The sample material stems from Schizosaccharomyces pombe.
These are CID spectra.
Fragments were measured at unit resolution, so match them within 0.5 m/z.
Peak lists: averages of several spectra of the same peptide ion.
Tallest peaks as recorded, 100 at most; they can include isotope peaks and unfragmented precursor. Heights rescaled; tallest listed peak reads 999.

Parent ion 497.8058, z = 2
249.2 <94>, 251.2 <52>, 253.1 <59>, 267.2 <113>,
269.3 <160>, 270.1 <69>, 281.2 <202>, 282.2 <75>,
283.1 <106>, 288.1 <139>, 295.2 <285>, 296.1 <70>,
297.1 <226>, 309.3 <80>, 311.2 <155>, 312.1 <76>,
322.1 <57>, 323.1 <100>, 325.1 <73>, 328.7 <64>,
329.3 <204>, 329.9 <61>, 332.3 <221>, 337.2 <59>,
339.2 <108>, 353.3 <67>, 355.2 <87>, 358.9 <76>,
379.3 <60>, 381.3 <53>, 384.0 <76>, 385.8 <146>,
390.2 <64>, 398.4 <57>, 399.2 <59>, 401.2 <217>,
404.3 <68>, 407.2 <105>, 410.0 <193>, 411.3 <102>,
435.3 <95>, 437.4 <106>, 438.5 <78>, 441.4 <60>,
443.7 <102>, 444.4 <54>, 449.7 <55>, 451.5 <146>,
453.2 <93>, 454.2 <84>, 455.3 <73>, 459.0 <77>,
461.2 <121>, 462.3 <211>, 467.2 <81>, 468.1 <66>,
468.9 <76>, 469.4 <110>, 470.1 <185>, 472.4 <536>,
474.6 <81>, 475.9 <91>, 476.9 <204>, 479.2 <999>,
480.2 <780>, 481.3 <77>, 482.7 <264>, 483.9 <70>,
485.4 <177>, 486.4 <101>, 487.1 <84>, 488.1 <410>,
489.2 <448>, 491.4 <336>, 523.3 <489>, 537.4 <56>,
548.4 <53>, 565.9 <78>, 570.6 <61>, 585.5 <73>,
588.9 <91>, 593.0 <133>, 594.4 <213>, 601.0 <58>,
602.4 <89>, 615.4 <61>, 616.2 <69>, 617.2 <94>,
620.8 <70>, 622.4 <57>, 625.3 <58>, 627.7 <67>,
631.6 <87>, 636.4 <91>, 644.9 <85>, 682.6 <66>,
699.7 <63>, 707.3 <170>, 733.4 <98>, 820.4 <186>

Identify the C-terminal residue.
That is arginine (R).

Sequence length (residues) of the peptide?
9 residues long.

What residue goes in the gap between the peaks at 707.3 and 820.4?
The match is leucine or isoleucine (L/I): gap 113.1, residue mass 113.1.

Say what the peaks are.
288.1 y2, 401.2 y3, 472.4 y4, 385.8 y7^2, 410.0 b4, 523.3 b5, 707.3 b7, 820.4 b8, 489.2 parent-H2O^2

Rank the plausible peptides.
Q(-17.03)LANIALLR (0.99)